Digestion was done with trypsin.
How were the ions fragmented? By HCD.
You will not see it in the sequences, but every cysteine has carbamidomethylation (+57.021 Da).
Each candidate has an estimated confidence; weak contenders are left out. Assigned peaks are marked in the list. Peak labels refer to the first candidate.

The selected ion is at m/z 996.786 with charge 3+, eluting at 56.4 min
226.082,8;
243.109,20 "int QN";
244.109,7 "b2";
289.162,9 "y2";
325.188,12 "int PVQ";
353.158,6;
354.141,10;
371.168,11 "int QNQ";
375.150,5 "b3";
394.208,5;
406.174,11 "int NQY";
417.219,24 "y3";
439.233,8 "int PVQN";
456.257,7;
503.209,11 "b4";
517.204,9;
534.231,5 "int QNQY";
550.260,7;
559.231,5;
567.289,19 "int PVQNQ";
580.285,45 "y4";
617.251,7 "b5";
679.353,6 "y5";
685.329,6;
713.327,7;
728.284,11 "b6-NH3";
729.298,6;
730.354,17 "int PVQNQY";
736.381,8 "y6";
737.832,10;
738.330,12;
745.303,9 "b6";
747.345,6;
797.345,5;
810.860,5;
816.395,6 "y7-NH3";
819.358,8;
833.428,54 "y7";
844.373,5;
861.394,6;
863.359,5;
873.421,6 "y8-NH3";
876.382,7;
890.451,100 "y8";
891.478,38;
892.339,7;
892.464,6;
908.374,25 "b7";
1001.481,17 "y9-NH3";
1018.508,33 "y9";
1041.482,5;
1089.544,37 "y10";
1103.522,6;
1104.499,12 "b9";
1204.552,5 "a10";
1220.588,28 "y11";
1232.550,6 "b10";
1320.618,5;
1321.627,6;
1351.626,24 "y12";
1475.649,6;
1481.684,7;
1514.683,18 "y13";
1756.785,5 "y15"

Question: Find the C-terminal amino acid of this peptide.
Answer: That is arginine (R).

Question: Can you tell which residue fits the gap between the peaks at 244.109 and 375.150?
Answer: A difference of 131.041 is observed; it matches methionine (M), residue mass 131.040.

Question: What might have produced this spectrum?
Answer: WGMQNQYPVQNQYMMAQGPGVYQNR (almost certain)

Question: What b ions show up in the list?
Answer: b2, b3, b4, b5, b6, b7, b9 and b10.